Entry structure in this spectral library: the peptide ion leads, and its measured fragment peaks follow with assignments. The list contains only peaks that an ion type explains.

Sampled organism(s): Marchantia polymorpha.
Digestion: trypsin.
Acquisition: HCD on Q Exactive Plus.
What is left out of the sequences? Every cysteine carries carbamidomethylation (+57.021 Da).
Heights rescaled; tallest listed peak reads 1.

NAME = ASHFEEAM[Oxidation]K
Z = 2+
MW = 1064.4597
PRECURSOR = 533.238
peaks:
110.072=1.00 (imm H),129.102=0.58 (y1-H2O),130.086=0.26 (y1-NH3),131.081=0.10 (a2),147.113=0.40 (y1),159.076=0.10 (b2),225.097=0.16 (internal SH),230.149=0.13 (y2-CH4SO),257.140=0.11 (internal HF-CO),278.124=0.35 (b3-H2O),
285.133=0.17 (internal HF),294.148=0.14 (y2),296.135=0.47 (b3),301.186=0.10 (y3-CH4SO),365.185=0.17 (y3),415.208=0.11 (a4),422.203=0.87 (y7-CH4SO++),443.203=0.12 (b4),454.202=0.89 (y7++),465.718=0.19 (y8-CH4SO++),
488.713=0.08 (y8-H2O++),494.227=0.10 (y4),497.717=0.24 (y8++),501.238=0.81 (prec-CH4SO++),524.230=0.09 (prec-H2O++),559.272=0.14 (y5-CH4SO),572.246=0.11 (b5),623.271=0.24 (y5),701.287=0.24 (b6),706.340=0.54 (y6-CH4SO),
754.311=0.07 (b7-H2O),770.336=0.52 (y6),772.323=0.31 (b7)
//
Estimated confidence: confident

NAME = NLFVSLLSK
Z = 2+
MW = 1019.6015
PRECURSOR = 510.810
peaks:
120.080=0.44 (imm F),129.101=0.13 (y1-H2O),130.086=0.05 (y1-NH3),147.112=0.10 (y1),183.112=0.20 (internal SL-H2O),200.138=1.00 (a2),201.123=0.08 (internal SL),219.148=0.06 (internal FV-CO),228.134=0.19 (b2),234.144=0.10 (y2),
247.143=0.05 (internal FV),316.163=0.09 (internal FVS-H2O),334.175=0.05 (internal FVS),347.227=0.10 (y3),375.202=0.12 (b3),447.257=0.05 (internal LFVS),460.309=0.05 (y4),547.344=0.20 (y5),646.409=0.30 (y6),793.478=0.57 (y7)
//
Estimated confidence: confident

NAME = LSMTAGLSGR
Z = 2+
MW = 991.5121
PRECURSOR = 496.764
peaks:
104.053=0.82 (imm M),173.127=0.47 (a2),175.119=0.93 (y1),201.123=1.00 (b2),489.276=0.66 (y5),560.317=0.69 (y6),661.363=0.67 (y7),792.398=0.41 (y8),879.444=0.69 (y9)
//
Estimated confidence: confident

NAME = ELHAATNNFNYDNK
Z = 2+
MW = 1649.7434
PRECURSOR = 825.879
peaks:
110.071=0.79 (imm H),129.102=0.58 (y1-H2O),147.113=0.31 (y1),209.103=0.30 (internal HA),215.139=0.16 (a2),261.155=0.66 (y2),362.181=0.51 (b3-H2O),376.181=0.33 (y3),380.192=1.00 (b3),433.219=0.18 (b4-H2O),
451.230=0.48 (b4),504.253=0.21 (b5-H2O),522.268=0.43 (b5),539.245=0.28 (y4),653.283=0.26 (y5),695.813=0.16 (b12++),704.816=0.97 (y12++),719.348=0.22 (b7-H2O),816.874=0.80 (prec-H2O++),817.364=0.38 (prec-NH3++),
1028.433=0.21 (y8),1129.474=0.45 (y9),1200.512=0.64 (y10),1271.553=0.61 (y11)
//
Estimated confidence: confident

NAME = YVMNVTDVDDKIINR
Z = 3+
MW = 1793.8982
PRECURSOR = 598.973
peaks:
104.053=0.11 (imm M),136.075=1.00 (imm Y),175.119=0.17 (y1),201.123=0.09 (internal VT),235.143=0.68 (a2),246.090=0.24 (internal MN),263.138=0.19 (b2),345.158=0.09 (internal VMN),402.245=0.08 (y3),515.329=0.07 (y4),
594.813=0.19 (y10++),643.423=0.09 (y5),644.347=0.12 (y11++),701.371=0.13 (y12++),766.889=0.30 (y13++),873.481=0.12 (y7),972.552=0.07 (y8),1087.572=0.10 (y9),1188.620=0.20 (y10)
//
Estimated confidence: confident